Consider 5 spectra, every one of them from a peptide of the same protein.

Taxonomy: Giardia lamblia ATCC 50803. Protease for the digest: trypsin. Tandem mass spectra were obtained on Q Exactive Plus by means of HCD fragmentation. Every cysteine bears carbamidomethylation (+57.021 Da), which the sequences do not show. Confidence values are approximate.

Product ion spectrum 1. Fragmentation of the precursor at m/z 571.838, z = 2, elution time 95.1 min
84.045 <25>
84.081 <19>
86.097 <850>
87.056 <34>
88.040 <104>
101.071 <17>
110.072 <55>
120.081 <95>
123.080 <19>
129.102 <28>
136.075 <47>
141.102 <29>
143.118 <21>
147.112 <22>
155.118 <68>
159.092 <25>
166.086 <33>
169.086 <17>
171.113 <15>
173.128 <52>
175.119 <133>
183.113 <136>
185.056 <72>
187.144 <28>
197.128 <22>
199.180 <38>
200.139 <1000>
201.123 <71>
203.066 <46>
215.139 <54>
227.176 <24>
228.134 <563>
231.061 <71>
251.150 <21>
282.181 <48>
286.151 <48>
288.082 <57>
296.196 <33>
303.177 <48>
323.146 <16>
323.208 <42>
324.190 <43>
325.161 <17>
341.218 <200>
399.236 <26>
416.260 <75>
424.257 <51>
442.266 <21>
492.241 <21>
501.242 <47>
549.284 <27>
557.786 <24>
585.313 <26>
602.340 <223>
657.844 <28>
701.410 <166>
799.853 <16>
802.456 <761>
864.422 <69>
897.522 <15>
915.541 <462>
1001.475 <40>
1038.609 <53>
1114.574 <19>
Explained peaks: 175.119 y1 | 303.177 y2 | 416.260 y3 | 602.340 y4 | 701.410 y5 | 802.456 y6 | 915.541 y7 | 228.134 b2 | 341.218 b3 | 442.266 b4 | 286.151 y2-NH3 | 399.236 y3-NH3 | 585.313 y4-NH3 | 897.522 y7-H2O | 323.208 b3-H2O | 324.190 b3-NH3 | 424.257 b4-H2O | 87.056 a1 | 200.139 a2 | 173.128 internal TV-CO | 183.113 internal TV-H2O | 187.144 internal IT-CO | 197.128 internal IT-H2O | 199.180 internal LI-CO | 201.123 internal TV | 215.139 internal IT | 227.176 internal LI | 84.045 immonium Q-NH3 | 86.097 immonium L/I | 101.071 immonium Q | 159.092 immonium W
Ranking:
  NLITVWLQR (near certain, 99%)

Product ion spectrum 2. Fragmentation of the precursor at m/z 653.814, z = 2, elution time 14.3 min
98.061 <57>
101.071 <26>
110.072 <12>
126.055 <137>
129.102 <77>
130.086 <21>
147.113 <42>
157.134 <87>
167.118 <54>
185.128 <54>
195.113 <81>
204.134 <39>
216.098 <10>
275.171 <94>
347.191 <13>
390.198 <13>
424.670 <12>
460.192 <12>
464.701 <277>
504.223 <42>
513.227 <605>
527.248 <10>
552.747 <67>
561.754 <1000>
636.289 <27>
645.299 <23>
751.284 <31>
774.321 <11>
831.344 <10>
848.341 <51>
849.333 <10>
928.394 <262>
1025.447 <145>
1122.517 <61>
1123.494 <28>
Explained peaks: 147.113 y1 | 204.134 y2 | 275.171 y3 | 390.198 y4 | 774.321 y7 | 831.344 y8 | 928.394 y9 | 464.701 y9^2+ | 1025.447 y10 | 513.227 y10^2+ | 561.754 y11^2+ | 185.128 b2 | 129.102 y1-H2O | 130.086 y1-NH3 | 504.223 y10-H2O^2+ | 552.747 y11-H2O^2+ | 167.118 b2-H2O | 157.134 a2 | 645.299 precursor-NH3^2+ | 195.113 internal PP | 110.072 immonium H
Ranking:
  ALPPPGSCHDAGK (near certain, 99%)

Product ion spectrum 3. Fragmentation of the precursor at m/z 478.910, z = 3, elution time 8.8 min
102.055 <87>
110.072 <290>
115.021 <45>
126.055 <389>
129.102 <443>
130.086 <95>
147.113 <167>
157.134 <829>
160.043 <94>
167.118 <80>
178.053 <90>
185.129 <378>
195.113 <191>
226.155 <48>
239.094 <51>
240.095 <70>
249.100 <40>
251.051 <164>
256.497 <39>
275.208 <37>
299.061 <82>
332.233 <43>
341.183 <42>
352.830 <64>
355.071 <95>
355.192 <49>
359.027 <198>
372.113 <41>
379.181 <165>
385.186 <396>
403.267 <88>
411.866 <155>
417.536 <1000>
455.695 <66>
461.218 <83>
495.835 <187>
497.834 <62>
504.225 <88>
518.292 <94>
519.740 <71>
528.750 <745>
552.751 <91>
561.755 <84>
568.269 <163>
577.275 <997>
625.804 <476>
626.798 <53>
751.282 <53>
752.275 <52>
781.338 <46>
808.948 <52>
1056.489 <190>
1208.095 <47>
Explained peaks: 147.113 y1 | 275.208 y2 | 332.233 y3 | 403.267 y4 | 518.292 y5 | 1056.489 y10 | 528.750 y10^2+ | 577.275 y11^2+ | 385.186 y11^3+ | 625.804 y12^2+ | 417.536 y12^3+ | 185.129 b2 | 129.102 y1-H2O | 130.086 y1-NH3 | 519.740 y10-H2O^2+ | 568.269 y11-H2O^2+ | 167.118 b2-H2O | 157.134 a2 | 195.113 internal PP | 110.072 immonium H
Ranking:
  ALPPPGSCHDAGKK (near certain, 99%)

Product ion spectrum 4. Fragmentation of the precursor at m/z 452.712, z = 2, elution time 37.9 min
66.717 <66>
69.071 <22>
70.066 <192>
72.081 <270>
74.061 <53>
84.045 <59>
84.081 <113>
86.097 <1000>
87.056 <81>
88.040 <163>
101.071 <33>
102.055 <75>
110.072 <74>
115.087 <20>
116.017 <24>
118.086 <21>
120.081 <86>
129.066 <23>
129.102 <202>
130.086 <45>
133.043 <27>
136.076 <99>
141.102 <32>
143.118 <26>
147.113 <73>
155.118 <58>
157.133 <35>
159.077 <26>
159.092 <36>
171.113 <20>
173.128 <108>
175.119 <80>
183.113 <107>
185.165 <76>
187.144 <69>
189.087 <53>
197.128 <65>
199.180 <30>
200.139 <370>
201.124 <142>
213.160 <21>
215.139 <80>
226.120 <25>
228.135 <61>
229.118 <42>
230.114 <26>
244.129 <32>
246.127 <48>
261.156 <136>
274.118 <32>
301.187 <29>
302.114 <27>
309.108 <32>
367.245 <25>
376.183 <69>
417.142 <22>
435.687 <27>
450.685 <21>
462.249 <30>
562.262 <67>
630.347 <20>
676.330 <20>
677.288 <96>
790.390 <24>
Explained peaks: 147.113 y1 | 261.156 y2 | 376.183 y3 | 562.262 y4 | 677.288 y5 | 228.135 b2 | 129.102 y1-H2O | 130.086 y1-NH3 | 244.129 y2-NH3 | 87.056 a1 | 200.139 a2 | 201.124 internal LD-CO | 229.118 internal LD | 274.118 internal DW-CO | 302.114 internal DW | 417.142 internal DWD | 84.081 immonium K-NH3 | 86.097 immonium L/I | 88.040 immonium D | 159.092 immonium W
Ranking:
  NLDWDNK (near certain, 99%)

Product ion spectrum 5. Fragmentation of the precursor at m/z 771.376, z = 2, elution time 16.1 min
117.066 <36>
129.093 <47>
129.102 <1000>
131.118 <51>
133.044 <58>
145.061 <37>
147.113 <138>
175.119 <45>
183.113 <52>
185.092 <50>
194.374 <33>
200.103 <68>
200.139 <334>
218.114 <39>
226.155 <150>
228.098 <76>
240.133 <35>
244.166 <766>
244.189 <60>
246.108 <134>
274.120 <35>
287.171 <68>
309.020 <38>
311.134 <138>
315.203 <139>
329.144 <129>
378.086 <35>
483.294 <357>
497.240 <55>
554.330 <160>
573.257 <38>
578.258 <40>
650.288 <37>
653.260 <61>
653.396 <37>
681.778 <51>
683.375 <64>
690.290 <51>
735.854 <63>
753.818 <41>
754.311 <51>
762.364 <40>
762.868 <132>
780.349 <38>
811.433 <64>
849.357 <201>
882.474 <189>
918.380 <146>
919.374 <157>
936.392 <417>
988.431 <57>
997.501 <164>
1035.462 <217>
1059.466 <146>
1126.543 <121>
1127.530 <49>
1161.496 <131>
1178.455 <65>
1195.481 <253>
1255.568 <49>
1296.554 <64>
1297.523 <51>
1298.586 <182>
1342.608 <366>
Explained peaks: 147.113 y1 | 244.166 y2 | 315.203 y3 | 483.294 y5 | 554.330 y6 | 683.375 y7 | 811.433 y8 | 882.474 y9 | 997.501 y10 | 1126.543 y11 | 1255.568 y12 | 1342.608 y13 | 735.854 y14^2+ | 200.139 b2 | 287.171 b3 | 988.431 b9 | 1059.466 b10 | 1298.586 b13 | 129.102 y1-H2O | 226.155 y2-H2O | 183.113 b2-NH3 | 762.364 precursor-H2O^2+ | 762.868 precursor-NH3^2+ | 200.103 internal AQ | 240.133 internal APA | 311.134 internal AQE-H2O | 329.144 internal AQE
Ranking:
  AKSEEDAQEAPAAPK (near certain, 99%)

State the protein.
Elongation factor 1-gamma (GL50803_0012102, A8BFR0, Giardia intestinalis).

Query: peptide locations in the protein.
ALPPPGSCHDAGK (207-219), ALPPPGSCHDAGKK (207-220), AKSEEDAQEAPAAPK (221-235), NLDWDNK (256-262), NLITVWLQR (299-307).

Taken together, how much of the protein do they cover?
Sequence coverage is 11% (45 of 402 residues).